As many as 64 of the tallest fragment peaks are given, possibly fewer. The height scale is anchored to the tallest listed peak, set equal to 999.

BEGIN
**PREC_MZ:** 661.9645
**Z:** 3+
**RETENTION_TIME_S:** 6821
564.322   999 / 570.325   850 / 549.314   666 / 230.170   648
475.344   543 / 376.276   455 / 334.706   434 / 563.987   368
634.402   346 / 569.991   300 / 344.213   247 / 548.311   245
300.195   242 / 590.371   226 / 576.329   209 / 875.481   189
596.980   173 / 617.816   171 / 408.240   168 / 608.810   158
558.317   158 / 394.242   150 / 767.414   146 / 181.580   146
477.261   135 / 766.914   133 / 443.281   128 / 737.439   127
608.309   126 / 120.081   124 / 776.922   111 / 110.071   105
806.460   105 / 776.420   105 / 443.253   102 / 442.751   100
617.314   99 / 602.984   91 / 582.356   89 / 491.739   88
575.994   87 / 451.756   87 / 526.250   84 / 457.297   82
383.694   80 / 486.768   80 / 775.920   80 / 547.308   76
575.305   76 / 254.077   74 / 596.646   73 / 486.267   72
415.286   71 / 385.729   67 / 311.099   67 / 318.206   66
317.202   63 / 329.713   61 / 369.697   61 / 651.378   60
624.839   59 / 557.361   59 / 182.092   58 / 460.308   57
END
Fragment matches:
120.081 → Imm-F
230.170 → cleaved tag
300.195 → b3^2
334.706 → b4-98^2
344.213 → b1
376.276 → y1
383.694 → b4^2
408.240 → b5-98^2
415.286 → a2
443.281 → b2
475.344 → y2
491.739 → b6-98^2
582.356 → b3-17
590.371 → y3
737.439 → y4
806.460 → y5-98
Match: [+229.1629]-NVRS[+79.9663]FS[+79.9663]S[+79.9663]FDVK[+229.1629]
Chance of being right: 99%
Lower-ranked matches: -
Chemical formula: C73[13C]8H131N18[15N]2O31P3
Calculated monoisotopic mass: 1982.8711 Da
Mass error: +0.3 ppm
Share of listed intensity explained: 32%
Protein match: Metacaspase-2 (MCA2, Q8IL84)

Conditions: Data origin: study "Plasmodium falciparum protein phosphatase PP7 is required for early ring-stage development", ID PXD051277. organism=Plasmodium falciparum 3D7. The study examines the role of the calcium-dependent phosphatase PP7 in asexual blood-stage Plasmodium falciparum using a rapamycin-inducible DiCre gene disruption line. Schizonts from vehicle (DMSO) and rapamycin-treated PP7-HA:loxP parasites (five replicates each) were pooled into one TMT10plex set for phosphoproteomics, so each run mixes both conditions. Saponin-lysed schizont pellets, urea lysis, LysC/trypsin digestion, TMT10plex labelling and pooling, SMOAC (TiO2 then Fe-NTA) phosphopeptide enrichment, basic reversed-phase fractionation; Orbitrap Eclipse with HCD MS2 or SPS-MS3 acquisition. Sample details: strain: 3D7 DiCre PP7-HA:loxP; material: schizonts (saponin-lysed parasite pellet); medium: RPMI 1640 with Albumax II in human erythrocytes; extract: SMOAC phosphopeptide enrichment, basic reversed-phase fractionation; tmt channels: vehicle (DMSO) vs rapamycin-induced PP7 disruption, 5 each; fraction: fraction 4. The digestion used trypsin. Recorded with HCD fragmentation (instrument: Orbitrap Eclipse).